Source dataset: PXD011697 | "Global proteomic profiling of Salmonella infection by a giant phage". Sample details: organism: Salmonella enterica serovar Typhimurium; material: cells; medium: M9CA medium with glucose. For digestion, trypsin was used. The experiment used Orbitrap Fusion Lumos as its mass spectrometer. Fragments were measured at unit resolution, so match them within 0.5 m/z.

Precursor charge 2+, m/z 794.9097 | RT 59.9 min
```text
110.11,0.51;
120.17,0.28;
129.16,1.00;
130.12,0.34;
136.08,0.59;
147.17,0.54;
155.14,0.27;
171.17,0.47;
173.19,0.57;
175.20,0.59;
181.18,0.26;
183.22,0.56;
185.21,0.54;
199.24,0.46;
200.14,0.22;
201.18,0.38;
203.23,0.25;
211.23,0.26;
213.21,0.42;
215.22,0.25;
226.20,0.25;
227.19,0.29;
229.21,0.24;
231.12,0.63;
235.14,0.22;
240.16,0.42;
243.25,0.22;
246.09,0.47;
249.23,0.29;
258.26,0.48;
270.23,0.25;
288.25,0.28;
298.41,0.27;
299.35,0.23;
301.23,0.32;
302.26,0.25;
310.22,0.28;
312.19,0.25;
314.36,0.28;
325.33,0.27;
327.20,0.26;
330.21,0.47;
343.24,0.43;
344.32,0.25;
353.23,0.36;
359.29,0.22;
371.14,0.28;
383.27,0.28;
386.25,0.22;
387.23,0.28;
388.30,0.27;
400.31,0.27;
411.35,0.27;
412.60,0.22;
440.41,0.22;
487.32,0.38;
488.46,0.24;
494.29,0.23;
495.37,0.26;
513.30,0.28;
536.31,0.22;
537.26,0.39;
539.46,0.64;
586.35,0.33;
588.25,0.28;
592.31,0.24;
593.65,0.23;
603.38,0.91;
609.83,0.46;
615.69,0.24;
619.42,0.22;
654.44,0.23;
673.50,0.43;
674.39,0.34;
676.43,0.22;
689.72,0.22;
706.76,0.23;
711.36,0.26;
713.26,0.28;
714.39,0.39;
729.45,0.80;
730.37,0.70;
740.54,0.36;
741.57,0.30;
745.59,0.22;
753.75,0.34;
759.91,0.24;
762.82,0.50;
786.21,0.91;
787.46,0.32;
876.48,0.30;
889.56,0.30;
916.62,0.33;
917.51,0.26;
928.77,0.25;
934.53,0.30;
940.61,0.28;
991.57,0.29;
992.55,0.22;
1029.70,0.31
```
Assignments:
| m/z | ion |
|---|---|
| 175.20 | y1 |
| 288.25 | y2 |
| 603.38 | y5 |
| 740.54 | y6 |
| 940.61 | y8 |
| 609.83 | y10^2+ |
| 745.59 | y13^2+ |
| 171.17 | b2 |
| 258.26 | b3 |
| 371.14 | b4 |
| 270.23 | y2-H2O |
| 240.16 | b3-H2O |
| 353.23 | b4-H2O |
| 786.21 | p-H2O^2+ |
| 110.11 | Imm-H |
| 136.08 | Imm-Y |
What it could be:
1. VASIYDSLHPAM(ox)LR, 99%
Modified residues: oxidation on M12
Molecular formula: C70H113N19O21S
Calculated mass: 1587.8079 Da
Precursor error: -1.9 ppm
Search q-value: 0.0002
Measured neutral mass: 1587.805 Da